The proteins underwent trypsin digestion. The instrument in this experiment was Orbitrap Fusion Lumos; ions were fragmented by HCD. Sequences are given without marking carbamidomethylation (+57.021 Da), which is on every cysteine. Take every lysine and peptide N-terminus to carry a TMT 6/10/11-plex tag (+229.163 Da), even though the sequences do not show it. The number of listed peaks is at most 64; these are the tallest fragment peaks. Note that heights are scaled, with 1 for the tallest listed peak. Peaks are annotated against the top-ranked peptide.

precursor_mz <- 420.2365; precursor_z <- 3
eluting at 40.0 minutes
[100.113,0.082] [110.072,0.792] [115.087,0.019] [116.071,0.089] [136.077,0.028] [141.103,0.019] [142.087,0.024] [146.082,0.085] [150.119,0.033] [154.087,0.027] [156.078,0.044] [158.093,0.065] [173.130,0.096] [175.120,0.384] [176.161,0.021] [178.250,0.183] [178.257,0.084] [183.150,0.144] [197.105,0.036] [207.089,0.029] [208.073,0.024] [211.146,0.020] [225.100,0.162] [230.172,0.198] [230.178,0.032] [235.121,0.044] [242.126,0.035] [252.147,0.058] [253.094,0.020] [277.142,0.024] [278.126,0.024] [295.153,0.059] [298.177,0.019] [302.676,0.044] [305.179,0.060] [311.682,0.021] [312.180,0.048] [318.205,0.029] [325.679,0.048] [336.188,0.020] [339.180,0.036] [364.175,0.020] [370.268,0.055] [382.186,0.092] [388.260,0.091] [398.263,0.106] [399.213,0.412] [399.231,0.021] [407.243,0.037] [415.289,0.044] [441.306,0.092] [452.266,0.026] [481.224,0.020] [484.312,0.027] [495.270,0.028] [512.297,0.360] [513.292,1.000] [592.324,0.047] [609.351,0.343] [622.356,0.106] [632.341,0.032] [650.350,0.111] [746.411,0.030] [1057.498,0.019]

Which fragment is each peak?
175.120: y1+ +R | 312.180: y2+ +H | 399.213: y3+ +S | 512.297: y4+ +L | 609.351: y5+ +P | 305.179: y5++ | 746.411: y6+ +H | 398.263: b2+ +PA | 513.292: b3+ +D | 650.350: b4+ +H | 325.679: b4++ | 158.093: y1-NH3+ | 295.153: y2-NH3+ | 382.186: y3-NH3+ | 592.324: y5-NH3+ | 632.341: b4-H2O+ | 370.268: a2+ | 622.356: a4+ | 183.150: internal PL-CO | 197.105: internal SH-CO | 207.089: internal SH-H2O | 211.146: internal PL | 225.100: internal SH | 235.121: internal HP | 253.094: internal DH | 298.177: internal PLS | 110.072: imm. H | 230.172: intact tag

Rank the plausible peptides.
1. PADHPLSHR [0.99]

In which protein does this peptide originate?
Ni/Fe-hydrogenase, b-type cytochrome subunit (Dhaf_2741, B8FWF5), residues 4 to 12.

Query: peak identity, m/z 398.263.
Identity of m/z 398.263: b2+ - the first 2 residues (PA), charge 1+.